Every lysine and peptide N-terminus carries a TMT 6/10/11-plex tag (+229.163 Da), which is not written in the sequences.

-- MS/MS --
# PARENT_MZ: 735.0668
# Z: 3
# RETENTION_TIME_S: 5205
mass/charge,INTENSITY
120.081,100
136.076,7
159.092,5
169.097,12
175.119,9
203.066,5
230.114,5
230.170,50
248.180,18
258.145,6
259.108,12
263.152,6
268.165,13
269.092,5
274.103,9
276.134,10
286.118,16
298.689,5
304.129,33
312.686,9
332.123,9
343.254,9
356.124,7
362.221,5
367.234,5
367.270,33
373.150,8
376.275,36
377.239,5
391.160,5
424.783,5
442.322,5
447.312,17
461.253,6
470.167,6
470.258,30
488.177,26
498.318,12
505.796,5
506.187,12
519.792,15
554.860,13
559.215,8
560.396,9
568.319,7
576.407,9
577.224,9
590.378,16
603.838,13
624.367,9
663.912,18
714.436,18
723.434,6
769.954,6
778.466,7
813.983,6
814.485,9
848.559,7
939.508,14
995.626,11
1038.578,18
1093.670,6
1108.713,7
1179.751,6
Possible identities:
- GHTVVTDVPAVVFNSGLVY (confidence 50%)
Observed mass: 2202.179 Da
Interpreted peaks:
- imm F, 120.08
- imm Y, 136.08
- tag ion, 230.17
- int SGL, 258.15
- b3²⁺, 263.15
- int VPA, 268.17
- b4²⁺, 312.69
- b5²⁺, 362.22
- int VPAV, 367.23
- b7-H2O²⁺, 461.25
- b7²⁺, 470.26
- b8²⁺, 519.79
- b9²⁺, 568.32
- b10²⁺, 603.84
- b4, 624.37
- b5, 723.43
- b7, 939.51
- b8, 1038.58

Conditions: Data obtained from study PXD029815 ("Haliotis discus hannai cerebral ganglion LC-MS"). The sample was taken from Haliotis discus hannai. Sample conditions: run type: fraction series; material: cerebral ganglion; time of day: 00:00 (group D) and 12:00 (group L) mixed in TMT set. Proteins were proteolysed with trypsin. The peptide ions were fragmented by HCD; the mass spectrometer was LTQ FT.